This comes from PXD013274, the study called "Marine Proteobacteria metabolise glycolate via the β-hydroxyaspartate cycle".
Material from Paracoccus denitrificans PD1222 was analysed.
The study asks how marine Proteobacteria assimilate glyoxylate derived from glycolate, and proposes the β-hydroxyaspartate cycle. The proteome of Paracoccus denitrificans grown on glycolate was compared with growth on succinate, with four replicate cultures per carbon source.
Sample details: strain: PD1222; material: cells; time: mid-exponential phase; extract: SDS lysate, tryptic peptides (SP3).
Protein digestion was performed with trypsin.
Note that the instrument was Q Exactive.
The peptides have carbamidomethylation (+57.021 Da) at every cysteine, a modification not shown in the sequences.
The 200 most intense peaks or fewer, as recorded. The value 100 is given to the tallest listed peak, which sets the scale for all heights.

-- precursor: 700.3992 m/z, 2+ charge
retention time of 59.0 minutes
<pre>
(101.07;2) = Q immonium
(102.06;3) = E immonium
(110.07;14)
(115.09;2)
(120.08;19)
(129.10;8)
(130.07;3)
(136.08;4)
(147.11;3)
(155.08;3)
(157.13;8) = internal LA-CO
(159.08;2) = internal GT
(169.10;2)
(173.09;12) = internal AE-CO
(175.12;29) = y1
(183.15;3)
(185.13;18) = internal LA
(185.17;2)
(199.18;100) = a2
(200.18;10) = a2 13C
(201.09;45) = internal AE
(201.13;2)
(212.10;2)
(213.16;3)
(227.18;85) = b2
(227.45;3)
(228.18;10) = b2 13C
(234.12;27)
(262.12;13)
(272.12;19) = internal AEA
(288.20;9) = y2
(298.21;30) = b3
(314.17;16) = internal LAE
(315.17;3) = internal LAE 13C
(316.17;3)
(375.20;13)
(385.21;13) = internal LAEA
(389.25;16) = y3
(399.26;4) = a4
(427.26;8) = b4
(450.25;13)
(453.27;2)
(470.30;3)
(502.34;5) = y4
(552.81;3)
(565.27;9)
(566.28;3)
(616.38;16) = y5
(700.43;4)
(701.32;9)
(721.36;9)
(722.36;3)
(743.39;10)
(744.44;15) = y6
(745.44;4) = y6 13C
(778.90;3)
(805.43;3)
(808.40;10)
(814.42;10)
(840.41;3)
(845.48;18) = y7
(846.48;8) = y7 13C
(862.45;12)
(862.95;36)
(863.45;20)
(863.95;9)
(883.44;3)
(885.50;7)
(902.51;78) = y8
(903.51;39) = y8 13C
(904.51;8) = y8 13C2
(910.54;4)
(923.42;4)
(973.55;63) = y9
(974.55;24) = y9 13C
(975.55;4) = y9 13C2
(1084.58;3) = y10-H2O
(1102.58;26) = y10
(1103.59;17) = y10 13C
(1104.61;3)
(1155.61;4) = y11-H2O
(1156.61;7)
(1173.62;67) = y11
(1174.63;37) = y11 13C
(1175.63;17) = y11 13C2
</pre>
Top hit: LLAEAGTQNLTLR [99%]
Modifications: none | Calculated mass: 1398.7831 Da | Precursor mass error: +0.5 ppm | Matched intensity: 73% | Bonds covered: 11 of 12 | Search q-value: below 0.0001